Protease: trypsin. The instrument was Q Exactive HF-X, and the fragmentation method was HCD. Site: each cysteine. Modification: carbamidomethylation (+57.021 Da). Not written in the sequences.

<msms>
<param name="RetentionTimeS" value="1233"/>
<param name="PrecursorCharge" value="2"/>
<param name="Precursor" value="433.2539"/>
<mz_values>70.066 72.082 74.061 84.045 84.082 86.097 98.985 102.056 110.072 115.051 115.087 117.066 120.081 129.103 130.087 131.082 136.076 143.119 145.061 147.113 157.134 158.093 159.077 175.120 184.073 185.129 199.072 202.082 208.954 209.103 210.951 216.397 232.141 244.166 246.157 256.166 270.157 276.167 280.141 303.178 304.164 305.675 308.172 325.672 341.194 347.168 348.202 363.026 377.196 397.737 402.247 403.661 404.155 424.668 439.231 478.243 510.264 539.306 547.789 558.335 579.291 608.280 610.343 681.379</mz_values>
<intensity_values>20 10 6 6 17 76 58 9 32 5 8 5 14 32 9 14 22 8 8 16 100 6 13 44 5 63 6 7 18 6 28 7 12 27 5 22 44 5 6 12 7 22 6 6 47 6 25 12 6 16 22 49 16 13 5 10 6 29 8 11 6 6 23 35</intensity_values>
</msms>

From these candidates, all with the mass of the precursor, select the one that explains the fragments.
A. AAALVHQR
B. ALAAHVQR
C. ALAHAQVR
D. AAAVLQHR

The answer is B. The number of matched b and y ions is 5 for A, 12 for B, 9 for C and 2 for D.

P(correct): 99%
Matched peaks:
157.134: a2+
86.097: immonium L/I
185.129: b2+
341.194: y6++
270.157: y4++
175.120: y1+
681.379: y6+
110.072: immonium H
539.306: y4+
610.343: y5+
256.166: b3+
402.247: y3+
305.675: y5++
397.737: y7++
303.178: y2+
72.082: immonium V
308.172: int AHV
209.103: int AH
84.045: immonium Q-NH3
158.093: y1-NH3+
280.141: int AAH